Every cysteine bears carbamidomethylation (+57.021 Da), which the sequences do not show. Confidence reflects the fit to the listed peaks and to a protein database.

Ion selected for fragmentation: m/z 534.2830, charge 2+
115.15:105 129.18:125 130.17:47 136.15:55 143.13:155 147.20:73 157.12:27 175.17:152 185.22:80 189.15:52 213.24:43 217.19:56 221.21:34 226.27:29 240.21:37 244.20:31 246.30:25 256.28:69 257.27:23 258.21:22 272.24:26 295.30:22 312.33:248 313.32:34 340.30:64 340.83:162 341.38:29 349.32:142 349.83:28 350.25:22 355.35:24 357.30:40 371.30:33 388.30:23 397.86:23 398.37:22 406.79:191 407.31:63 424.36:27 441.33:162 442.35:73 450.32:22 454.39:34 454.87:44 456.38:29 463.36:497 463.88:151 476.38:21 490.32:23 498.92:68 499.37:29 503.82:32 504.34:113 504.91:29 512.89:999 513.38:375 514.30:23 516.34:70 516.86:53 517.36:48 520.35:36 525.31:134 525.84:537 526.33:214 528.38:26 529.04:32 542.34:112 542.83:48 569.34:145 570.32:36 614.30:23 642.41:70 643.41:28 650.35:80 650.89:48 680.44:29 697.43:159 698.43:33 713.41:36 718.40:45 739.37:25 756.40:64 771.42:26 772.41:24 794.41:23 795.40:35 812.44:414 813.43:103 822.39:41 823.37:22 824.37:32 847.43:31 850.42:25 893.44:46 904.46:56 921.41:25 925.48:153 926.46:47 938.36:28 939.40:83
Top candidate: (+43.01)-VLDQKEHR
Est. probability: 85%
Mods: carbamylation on the N-terminus
Elemental formula: C44H74N16O15
Calculated mass: 1066.5520 Da
Bond coverage: 7 of 7
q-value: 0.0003
Protein's organism: Homo sapiens
Observed mass: 1066.551 Da
Assignments: 463.36 -> y7(2+), 812.44 -> y6, 312.33 -> y2, 406.79 -> y6(2+), 441.33 -> y3, 697.43 -> y5, 143.13 -> b1, 925.48 -> y7, 175.17 -> y1, 569.34 -> y4, 349.32 -> y5(2+), 525.31 -> parent-H2O(2+), 115.15 -> a1, 813.43 -> y6 13C, 256.28 -> b2, 756.40 -> b6, 926.46 -> y7 13C, 893.44 -> b7, 570.32 -> y4 13C, 795.40 -> y6-NH3, 698.43 -> y5 13C, 371.30 -> b3, 680.44 -> y5-NH3, 499.37 -> b4, 157.12 -> y1-H2O, 739.37 -> b6-NH3, 794.41 -> y6-H2O

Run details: In terms of species, the sample is from Homo sapiens. Enzymatic digestion was performed using trypsin. Recorded with HCD fragmentation (instrument: Orbitrap Fusion Lumos). Fragments were measured at unit resolution, so match them within 0.5 m/z.